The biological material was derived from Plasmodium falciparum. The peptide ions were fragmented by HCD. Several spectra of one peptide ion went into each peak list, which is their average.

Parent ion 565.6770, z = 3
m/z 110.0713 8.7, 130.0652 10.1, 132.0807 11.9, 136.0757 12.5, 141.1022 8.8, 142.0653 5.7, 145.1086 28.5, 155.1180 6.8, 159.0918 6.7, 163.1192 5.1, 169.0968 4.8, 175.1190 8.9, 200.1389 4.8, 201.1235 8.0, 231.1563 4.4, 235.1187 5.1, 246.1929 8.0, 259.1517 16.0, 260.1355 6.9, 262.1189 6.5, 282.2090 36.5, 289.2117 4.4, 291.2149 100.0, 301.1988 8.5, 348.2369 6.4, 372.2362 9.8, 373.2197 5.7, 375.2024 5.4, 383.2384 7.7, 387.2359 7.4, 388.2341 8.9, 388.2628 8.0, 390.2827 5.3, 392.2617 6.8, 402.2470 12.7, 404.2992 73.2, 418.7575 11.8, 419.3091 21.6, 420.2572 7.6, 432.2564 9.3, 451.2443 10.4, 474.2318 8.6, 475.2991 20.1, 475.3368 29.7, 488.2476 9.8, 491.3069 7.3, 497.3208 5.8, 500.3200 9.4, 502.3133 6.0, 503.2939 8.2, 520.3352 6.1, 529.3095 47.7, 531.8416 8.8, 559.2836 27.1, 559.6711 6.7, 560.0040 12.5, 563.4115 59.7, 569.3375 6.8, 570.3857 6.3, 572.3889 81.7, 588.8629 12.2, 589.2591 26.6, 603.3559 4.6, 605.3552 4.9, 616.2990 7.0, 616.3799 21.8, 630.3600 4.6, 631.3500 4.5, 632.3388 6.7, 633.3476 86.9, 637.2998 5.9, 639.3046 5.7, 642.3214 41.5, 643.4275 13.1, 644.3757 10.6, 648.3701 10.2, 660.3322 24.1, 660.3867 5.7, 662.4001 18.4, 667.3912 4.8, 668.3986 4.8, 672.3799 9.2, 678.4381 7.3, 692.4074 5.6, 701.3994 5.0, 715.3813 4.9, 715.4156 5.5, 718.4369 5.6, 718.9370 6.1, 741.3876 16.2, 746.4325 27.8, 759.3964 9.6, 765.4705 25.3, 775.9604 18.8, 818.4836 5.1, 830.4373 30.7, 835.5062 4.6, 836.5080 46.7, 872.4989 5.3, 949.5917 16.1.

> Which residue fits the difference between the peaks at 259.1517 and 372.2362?
The gap equals 113.0845 and corresponds to leucine or isoleucine (L/I), which has a residue mass of 113.0841.

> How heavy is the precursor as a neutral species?
Neutral mass = 3 × (m/z − 1.00728) = 1694.009 Da.

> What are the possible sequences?
[+144.1021]-NIFNIIASDK[+144.1021]K[+144.1021]
Assignment confidence: 99%
Runners-up: n/a

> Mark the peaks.
mz,ion
291.2149,y1
633.3476,b4
563.4115,y2
836.5080,y5
282.2090,y2(2+)
145.1086,intact tag
746.4325,b5
765.4705,y4
475.2991,y6(2+)
662.4001,y9(2+)
949.5917,y6
259.1517,b1
560.0040,precursor-17(3+)
588.8629,y8(2+)
418.7575,y5(2+)
372.2362,b2
531.8416,y7(2+)
383.2384,y4(2+)
491.3069,a3
678.4381,y3
559.6711,precursor-18(3+)
718.9370,y10(2+)
718.4369,a5
375.2024,int IFN
605.3552,a4
231.1563,a1

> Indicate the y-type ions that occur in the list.
y1, y2, y3, y4, y5, y6, y7, y8, y9 and y10.